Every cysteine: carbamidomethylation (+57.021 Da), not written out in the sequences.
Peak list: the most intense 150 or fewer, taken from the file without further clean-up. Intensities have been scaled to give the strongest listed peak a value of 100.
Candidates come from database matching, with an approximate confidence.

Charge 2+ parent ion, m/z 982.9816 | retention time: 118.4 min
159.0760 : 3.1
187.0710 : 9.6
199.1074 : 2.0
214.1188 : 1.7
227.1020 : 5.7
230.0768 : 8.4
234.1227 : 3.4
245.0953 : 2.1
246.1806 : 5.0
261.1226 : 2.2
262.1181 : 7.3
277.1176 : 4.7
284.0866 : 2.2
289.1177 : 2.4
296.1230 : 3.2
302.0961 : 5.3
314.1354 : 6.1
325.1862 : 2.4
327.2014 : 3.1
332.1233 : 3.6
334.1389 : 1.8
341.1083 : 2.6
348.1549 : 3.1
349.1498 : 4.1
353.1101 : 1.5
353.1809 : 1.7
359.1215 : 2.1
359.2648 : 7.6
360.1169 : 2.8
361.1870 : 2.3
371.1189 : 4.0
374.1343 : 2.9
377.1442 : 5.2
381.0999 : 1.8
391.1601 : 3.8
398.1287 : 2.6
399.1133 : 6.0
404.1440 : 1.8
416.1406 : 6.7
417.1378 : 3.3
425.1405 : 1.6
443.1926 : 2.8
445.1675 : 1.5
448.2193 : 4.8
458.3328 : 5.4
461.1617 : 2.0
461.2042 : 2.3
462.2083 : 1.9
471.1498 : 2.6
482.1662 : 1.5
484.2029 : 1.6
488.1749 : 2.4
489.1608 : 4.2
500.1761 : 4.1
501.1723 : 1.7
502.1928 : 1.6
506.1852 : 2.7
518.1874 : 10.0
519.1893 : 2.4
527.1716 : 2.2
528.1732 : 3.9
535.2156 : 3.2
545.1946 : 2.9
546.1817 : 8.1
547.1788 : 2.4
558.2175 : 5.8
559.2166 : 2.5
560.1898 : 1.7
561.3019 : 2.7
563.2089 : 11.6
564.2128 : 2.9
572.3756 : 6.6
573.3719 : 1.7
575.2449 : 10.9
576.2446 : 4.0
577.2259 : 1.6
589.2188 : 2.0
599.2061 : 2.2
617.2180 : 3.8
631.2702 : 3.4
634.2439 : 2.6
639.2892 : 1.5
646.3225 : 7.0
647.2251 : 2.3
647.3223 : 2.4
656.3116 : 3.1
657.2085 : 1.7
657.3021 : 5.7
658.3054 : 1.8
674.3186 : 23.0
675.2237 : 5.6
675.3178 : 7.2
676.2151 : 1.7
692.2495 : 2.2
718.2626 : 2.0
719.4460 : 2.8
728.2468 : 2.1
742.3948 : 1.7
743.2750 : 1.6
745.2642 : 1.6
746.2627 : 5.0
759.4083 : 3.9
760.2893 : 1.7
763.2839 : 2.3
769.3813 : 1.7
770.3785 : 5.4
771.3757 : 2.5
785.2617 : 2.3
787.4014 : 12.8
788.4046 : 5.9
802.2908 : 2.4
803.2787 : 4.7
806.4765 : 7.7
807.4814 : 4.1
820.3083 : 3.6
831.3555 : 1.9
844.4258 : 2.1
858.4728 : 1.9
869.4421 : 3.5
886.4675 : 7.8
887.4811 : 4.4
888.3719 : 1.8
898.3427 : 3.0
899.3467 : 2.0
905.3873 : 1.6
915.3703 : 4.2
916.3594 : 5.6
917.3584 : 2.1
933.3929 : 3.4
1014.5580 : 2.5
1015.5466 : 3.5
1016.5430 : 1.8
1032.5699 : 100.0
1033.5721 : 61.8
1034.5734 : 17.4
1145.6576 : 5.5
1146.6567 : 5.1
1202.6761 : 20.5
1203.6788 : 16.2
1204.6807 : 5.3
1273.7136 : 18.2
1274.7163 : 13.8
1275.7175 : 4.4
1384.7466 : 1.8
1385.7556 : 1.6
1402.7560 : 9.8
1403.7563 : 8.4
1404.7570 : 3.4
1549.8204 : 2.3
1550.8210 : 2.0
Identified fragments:
246.18,y2 +VK
359.26,y3 +L
458.33,y4 +V
572.38,y5 +N
719.45,y6 +F
806.48,y7 +S
1032.57,y9 +PE
1145.66,y10 +I
1202.68,y11 +G
1273.71,y12 +A
1402.76,y13 +E
1549.82,y14 +F
187.07,b2 +GE
302.10,b3 +D
416.14,b4 +N
563.21,b5 +F
692.25,b6 +E
763.28,b7 +A
820.31,b8 +G
933.39,b9 +I
1014.56,y9-H2O
1015.55,y9-NH3
1384.75,y13-H2O
284.09,b3-H2O
398.13,b4-H2O
399.11,b4-NH3
545.19,b5-H2O
546.18,b5-NH3
675.22,b6-NH3
746.26,b7-NH3
803.28,b8-NH3
916.36,b9-NH3
159.08,a2
535.22,a5
199.11,internal-PE-CO
214.12,internal-NV
227.10,internal-PE
230.08,internal-DN
234.12,internal-NF-CO
262.12,internal-NF
277.12,internal-FE
296.12,internal-PES-H2O
314.14,internal-PES
327.20,internal-NVL
341.11,internal-EDN-H2O
348.15,internal-FEA
349.15,internal-SFN
359.12,internal-EDN
361.19,internal-FNV
377.14,internal-DNF
391.16,internal-NFE
448.22,internal-SFNV
461.20,internal-PESF
506.19,internal-EDNF
575.24,internal-PESFN
564.21,b5 isotope
576.24,internal-PESFN isotope
807.48,y7 isotope
917.36,b9-NH3 isotope
1016.54,y9-NH3 isotope
1033.57,y9 isotope
1034.57,y9 2nd isotope
1146.66,y10 isotope
1203.68,y11 isotope
1204.68,y11 2nd isotope
1274.72,y12 isotope
1275.72,y12 2nd isotope
1385.76,y13-H2O isotope
1403.76,y13 isotope
1404.76,y13 2nd isotope
1550.82,y14 isotope
Suggested sequence: GEDNFEAGIPESFNVLVK, confident
Calculated mass: 1963.9527 Da
Explained intensity: 68%
Bonds covered: 14 of 17
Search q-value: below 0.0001
Protein: DNA-directed RNA polymerase subunit beta (rpoB, Q5LMQ5)
Residues: 1343-1360

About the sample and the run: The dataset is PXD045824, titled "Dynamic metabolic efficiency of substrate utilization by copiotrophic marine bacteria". Organisms in this study: Alteromonas macleodii and Ruegeria pomeroyi DSS-3. Recorded for this sample: strain: DSS-3; material: cells; medium: acetate. enzyme=trypsin. The instrument used was Orbitrap Fusion.